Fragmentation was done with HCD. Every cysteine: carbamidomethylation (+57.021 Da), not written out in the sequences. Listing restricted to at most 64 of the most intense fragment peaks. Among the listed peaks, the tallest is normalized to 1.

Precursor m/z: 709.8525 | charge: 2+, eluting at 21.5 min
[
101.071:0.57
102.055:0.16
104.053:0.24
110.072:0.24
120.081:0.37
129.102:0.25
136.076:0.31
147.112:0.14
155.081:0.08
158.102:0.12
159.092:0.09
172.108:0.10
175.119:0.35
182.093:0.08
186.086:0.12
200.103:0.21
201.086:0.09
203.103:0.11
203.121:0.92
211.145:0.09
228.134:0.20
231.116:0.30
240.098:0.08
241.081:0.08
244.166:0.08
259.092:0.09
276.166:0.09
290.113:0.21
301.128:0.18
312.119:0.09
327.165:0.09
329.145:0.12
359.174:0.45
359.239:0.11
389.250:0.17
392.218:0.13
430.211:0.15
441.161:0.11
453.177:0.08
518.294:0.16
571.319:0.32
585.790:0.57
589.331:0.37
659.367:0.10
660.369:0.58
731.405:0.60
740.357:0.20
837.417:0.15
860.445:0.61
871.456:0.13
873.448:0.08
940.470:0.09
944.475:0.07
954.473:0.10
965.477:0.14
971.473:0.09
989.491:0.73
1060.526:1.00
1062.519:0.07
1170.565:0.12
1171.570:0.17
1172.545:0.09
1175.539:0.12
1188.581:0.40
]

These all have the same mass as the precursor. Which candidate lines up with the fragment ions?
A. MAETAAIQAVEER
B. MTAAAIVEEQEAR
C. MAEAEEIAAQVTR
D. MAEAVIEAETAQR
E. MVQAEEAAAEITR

Answer: E

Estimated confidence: high
Peaks accounted for: Imm-Q = 101.071, Imm-E = 102.055, Imm-M = 104.053, internal QA-CO = 172.108, y1 = 175.119, internal QA = 200.103, internal AE = 201.086, a2 = 203.121, internal VQ = 228.134, b2 = 231.116, internal EE-H2O = 241.081, internal EE = 259.092, y2 = 276.166, internal QAE = 329.145, b3 = 359.174, y3 = 389.250, b4 = 430.211, y4 = 518.294, y5-H2O = 571.319, y11-H2O^2 = 585.790, y5 = 589.331, y6 = 660.369, y7 = 731.405, y8 = 860.445, y9-H2O = 971.473, y9 = 989.491, y10 = 1060.526, y11-H2O = 1170.565, y11-H2O iso1 = 1171.570, y11 = 1188.581